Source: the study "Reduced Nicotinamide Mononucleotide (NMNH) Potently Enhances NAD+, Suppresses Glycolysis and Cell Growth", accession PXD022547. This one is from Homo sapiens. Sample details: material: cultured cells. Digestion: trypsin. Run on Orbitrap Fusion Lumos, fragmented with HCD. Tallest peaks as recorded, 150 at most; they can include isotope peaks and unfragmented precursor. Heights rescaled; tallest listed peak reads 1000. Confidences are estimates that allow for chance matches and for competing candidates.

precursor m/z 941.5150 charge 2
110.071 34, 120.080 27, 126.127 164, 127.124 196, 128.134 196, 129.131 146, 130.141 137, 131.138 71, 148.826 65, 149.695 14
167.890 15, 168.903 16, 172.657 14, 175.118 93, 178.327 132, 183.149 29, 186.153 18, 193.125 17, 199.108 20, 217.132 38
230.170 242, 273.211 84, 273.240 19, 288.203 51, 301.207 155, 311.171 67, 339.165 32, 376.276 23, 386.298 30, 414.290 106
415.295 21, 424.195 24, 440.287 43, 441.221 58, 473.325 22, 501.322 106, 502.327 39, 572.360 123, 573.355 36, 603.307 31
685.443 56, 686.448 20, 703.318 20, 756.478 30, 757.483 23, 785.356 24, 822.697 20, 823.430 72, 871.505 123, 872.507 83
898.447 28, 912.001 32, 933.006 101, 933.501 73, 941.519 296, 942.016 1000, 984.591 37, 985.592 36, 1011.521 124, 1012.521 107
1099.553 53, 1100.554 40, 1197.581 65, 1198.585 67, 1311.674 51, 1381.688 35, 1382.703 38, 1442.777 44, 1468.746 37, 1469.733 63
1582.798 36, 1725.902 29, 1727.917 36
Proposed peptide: (tmt)-ALSAIADLLTNEHER, probability 0.99
Modified residues: a TMT 6/10/11-plex tag on the N-terminus; Formula: C78[13C]4H137N22[15N]O27; Calculated monoisotopic mass: 1881.0159 Da; Backbone bonds with an ion: 11 of 14; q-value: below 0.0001; Source protein: Catenin delta-1 (CTNND1, O60716); Position in protein: 711-725
Ions assigned:
y1+	175.118
y3+	441.221
y6+	785.356
y7+	898.447
y8+	1011.521
y10+	1197.581
y12+	1381.688
y13+	1468.746
b1+	301.207
b2+	414.290
b3+	501.322
b4+	572.360
b5+	685.443
b6+	756.478
b7+	871.505
b8+	984.591
y3-NH3+	424.195
a1+	273.211
a2+	386.298
a3+	473.325
p-NH3++	933.006
p++	941.519
Imm-H	110.071
whole tag	230.170
tag reporter	126.127
tag reporter	127.124
tag reporter	128.134
tag reporter	129.131
tag reporter	130.141
tag reporter	131.138
b2+ isotope	415.295
b3+ isotope	502.327
b5+ isotope	686.448
b6+ isotope	757.483
b7+ isotope	872.507
p-NH3++ isotope	933.501
b8+ isotope	985.592
y8+ isotope	1012.521
y10+ isotope	1198.585
y12+ isotope	1382.703